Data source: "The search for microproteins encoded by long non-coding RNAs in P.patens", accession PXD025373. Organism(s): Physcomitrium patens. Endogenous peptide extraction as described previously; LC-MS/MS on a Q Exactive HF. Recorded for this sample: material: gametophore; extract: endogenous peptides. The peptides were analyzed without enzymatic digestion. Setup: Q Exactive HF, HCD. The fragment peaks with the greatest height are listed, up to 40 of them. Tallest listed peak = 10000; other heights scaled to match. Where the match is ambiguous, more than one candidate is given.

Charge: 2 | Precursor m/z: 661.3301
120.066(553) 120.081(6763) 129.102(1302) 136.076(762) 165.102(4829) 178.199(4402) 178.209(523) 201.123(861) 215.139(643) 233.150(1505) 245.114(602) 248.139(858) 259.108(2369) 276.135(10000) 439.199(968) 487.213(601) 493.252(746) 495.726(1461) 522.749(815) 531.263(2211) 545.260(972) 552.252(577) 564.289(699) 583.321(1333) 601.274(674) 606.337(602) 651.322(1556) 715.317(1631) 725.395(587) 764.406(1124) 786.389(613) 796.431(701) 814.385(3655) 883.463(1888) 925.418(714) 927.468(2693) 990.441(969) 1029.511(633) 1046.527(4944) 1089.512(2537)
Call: FQYSAAAHNVLT (99%)
Elemental formula: C60H88N16O18
Monoisotopic mass: 1320.6463 Da
Mass error: -0.5 ppm
Matched intensity: 56%
Cleavages seen: 8 of 11
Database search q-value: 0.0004
From protein: Phytocyanin domain-containing protein (LOC112281611, A0A2K1KMZ0)
Measured neutral mass: 1320.646 Da
Residues whose order the peaks leave open: F1-Q2, H8-N9
Assigned peaks:
* 120.066 = y1
* 120.081 = immonium F
* 136.076 = immonium Y
* 215.139 = y2-18
* 233.150 = y2
* 248.139 = a2
* 259.108 = b2-17
* 276.135 = b2
* 439.199 = b3
* 487.213 = b9-17^2
* 495.726 = b9^2
* 545.260 = b10^2
* 583.321 = y5
* 725.395 = y7
* 796.431 = y8
* 883.463 = y9
* 990.441 = b9
* 1046.527 = y10
* 1089.512 = b10